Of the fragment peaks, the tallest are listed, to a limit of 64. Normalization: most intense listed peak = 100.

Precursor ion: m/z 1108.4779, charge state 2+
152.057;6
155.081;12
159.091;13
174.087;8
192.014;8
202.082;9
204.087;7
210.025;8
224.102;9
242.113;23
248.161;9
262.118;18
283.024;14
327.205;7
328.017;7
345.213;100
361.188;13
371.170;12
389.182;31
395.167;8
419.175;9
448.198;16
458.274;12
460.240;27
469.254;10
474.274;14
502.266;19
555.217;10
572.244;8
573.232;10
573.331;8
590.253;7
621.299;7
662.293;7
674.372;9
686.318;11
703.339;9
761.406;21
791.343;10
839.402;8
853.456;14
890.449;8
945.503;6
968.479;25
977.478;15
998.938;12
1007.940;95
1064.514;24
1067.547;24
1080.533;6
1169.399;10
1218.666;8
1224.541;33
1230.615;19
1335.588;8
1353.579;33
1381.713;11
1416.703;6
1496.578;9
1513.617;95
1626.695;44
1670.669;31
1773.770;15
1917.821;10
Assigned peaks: y2 +TK at 248.16 | y3 +P at 345.21 | y4 +D at 460.24 | y6 +TL at 674.37 | y7 +S at 761.41 | y8 +E at 890.45 | y9 +S at 977.48 | y10 +S at 1064.51 | y11 +C[Carbamidomethyl] at 1224.54 | y12 +E at 1353.58 | y13 +C[Carbamidomethyl] at 1513.62 | y14 +I at 1626.70 | y15 +F at 1773.77 | y17 +GS at 1917.82 | y18²⁺ +P at 1007.94 | b2 +NS at 202.08 | b6 at 590.25 | b7 +I at 703.34 | y3-H2O at 327.21 | y13-NH3 at 1496.58 | y18-H2O²⁺ at 998.94 | b6-H2O at 572.24 | b6-NH3 at 573.23 | b7-NH3 at 686.32 | a2 at 174.09 | internal PG at 155.08 | internal SPG-H2O at 224.10 | internal SPG at 242.11 | internal PGSF at 389.18 | internal PGSFI at 502.27 | internal PGSFIC[Carbamidomethyl] at 662.29
Potential peptides:
  NSPGSFIC[Carbamidomethyl]EC[Carbamidomethyl]SSESTLDPTK | 99%
Calculated mass: 2214.9409 Da
Precursor error: +0.2 ppm
Protein: Fibrillin-1 (FBN1, P35555)
Species: Homo sapiens
Neutral mass: 2214.941 Da

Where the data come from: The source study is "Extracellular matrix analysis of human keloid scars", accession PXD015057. Source species: Homo sapiens. The sample: material: dermis (de-epithelialized skin); extract: 0.5 M sodium chloride (loosely bound ECM fraction). Proteolytic enzyme: trypsin. Analysis was carried out on Q Exactive.